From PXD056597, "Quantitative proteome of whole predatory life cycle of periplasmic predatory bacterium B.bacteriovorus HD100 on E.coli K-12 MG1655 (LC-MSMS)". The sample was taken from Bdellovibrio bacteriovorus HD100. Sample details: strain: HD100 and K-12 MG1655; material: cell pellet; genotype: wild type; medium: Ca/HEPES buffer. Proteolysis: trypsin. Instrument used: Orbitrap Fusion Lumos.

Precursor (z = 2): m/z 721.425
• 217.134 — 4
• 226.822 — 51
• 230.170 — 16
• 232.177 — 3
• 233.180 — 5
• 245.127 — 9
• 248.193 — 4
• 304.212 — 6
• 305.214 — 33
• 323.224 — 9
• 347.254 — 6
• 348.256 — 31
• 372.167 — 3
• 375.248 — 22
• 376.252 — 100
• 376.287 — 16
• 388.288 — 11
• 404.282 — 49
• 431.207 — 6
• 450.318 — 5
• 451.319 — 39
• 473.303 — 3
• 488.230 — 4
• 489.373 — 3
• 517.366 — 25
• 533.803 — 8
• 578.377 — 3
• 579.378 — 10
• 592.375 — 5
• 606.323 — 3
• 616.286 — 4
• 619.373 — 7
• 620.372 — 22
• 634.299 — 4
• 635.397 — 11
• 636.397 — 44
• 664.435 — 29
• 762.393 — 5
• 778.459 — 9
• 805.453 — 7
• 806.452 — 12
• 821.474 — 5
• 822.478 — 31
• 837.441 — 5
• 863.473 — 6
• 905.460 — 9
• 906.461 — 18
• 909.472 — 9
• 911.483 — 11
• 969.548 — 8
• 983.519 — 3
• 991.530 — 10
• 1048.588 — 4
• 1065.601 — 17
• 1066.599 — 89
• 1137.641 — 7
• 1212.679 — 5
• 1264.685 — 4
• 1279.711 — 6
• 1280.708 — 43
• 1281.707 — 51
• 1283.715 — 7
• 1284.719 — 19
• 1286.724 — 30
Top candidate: [+304.2071]-APFWGQK[+304.2071]
ID confidence: 99%
Alternative assignments: none
Mods: a TMTpro tag on the N-terminus and a TMTpro tag on K7; Theoretical neutral mass: 1440.8375 Da; Cleavages seen: 6 of 6; Precursor neutral mass: 1440.835 Da
Matched peaks:
• 217.134 — 4 "int PF-CO"
• 226.822 — 51 "unknown"
• 230.170 — 16 "unknown"
• 232.177 — 3 "unknown"
• 233.180 — 5 "unknown"
• 245.127 — 9 "int PF"
• 248.193 — 4 "unknown"
• 304.212 — 6 "unknown"
• 305.214 — 33 "intact tag"
• 323.224 — 9 "unknown"
• 347.254 — 6 "unknown"
• 348.256 — 31 "a1"
• 372.167 — 3 "int WGQ"
• 375.248 — 22 "unknown"
• 376.252 — 100 "b1"
• 376.287 — 16 "unknown"
• 388.288 — 11 "unknown"
• 404.282 — 49 "unknown"
• 431.207 — 6 "int PFW"
• 450.318 — 5 "unknown"
• 451.319 — 39 "y1"
• 473.303 — 3 "b2"
• 488.230 — 4 "int PFWG"
• 489.373 — 3 "unknown"
• 517.366 — 25 "unknown"
• 533.803 — 8 "y6^2+"
• 578.377 — 3 "unknown"
• 579.378 — 10 "y2"
• 592.375 — 5 "a3"
• 606.323 — 3 "unknown"
• 616.286 — 4 "int PFWGQ"
• 619.373 — 7 "y3-NH3"
• 620.372 — 22 "b3"
• 634.299 — 4 "unknown"
• 635.397 — 11 "unknown"
• 636.397 — 44 "y3"
• 664.435 — 29 "unknown"
• 762.393 — 5 "unknown"
• 778.459 — 9 "a4"
• 805.453 — 7 "y4-NH3"
• 806.452 — 12 "b4"
• 821.474 — 5 "unknown"
• 822.478 — 31 "y4"
• 837.441 — 5 "unknown"
• 863.473 — 6 "b5"
• 905.460 — 9 "unknown"
• 906.461 — 18 "unknown"
• 909.472 — 9 "unknown"
• 911.483 — 11 "unknown"
• 969.548 — 8 "y5"
• 983.519 — 3 "unknown"
• 991.530 — 10 "b6"
• 1048.588 — 4 "unknown"
• 1065.601 — 17 "unknown"
• 1066.599 — 89 "y6"
• 1137.641 — 7 "unknown"
• 1212.679 — 5 "unknown"
• 1264.685 — 4 "unknown"
• 1279.711 — 6 "unknown"
• 1280.708 — 43 "unknown"
• 1281.707 — 51 "unknown"
• 1283.715 — 7 "unknown"
• 1284.719 — 19 "unknown"
• 1286.724 — 30 "unknown"